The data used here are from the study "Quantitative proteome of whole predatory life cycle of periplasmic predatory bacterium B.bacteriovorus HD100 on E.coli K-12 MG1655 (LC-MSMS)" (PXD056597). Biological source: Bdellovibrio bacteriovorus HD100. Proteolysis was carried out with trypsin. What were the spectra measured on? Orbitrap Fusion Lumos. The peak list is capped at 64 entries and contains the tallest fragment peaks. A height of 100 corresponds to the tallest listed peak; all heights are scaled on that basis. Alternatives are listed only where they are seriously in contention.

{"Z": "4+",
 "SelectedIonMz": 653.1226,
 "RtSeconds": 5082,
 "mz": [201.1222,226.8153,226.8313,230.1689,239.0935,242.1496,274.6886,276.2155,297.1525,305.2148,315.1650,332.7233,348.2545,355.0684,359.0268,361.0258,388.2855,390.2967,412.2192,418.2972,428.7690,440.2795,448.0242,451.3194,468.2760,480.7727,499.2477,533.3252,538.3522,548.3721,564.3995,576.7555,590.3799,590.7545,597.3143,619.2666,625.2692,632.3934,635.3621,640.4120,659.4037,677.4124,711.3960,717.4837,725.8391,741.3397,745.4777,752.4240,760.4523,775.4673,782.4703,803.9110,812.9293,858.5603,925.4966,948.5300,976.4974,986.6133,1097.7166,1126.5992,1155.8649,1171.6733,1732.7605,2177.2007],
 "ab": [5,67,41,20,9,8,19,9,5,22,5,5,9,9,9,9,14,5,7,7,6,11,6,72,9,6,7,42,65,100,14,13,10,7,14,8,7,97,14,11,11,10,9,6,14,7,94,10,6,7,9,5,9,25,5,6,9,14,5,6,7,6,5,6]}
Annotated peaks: y1 +K(+304.21) at 451.3194; y2 +P at 548.3721; y2++ at 274.6886; y3 +E at 677.4124; y5 +TM(+15.99) at 925.4966; b1 +(+304.21)-I at 418.2972; b2 +D at 533.3252; b3 +V at 632.3934; b4 +I at 745.4777; b5 +I at 858.5603; b6 +Q at 986.6133; y3-H2O at 659.4037; y4-CH4SO at 760.4523; y6-CH4SO at 948.5300; y12-NH3++ at 803.9110; a4 at 717.4837; int. SL at 201.1222; int. IQ at 242.1496; int. SLN-H2O at 297.1525; int. SLN at 315.1650; int. PSLN at 412.2192; int. PSLNS at 499.2477; whole tag at 305.2148
Candidate sequences:
#1 (+304.21)-IDVIIQPSLNSLSTM(+15.99)EPK(+304.21) [99%]
Calculated monoisotopic mass: 2608.4643 Da | Matched intensity: 53% | Cleavages seen: 10 of 17 | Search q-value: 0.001 | Organism: Bdellovibrio bacteriovorus | Neutral mass: 2608.461 Da | Stretches of unproven order: P7-S13, T14-M15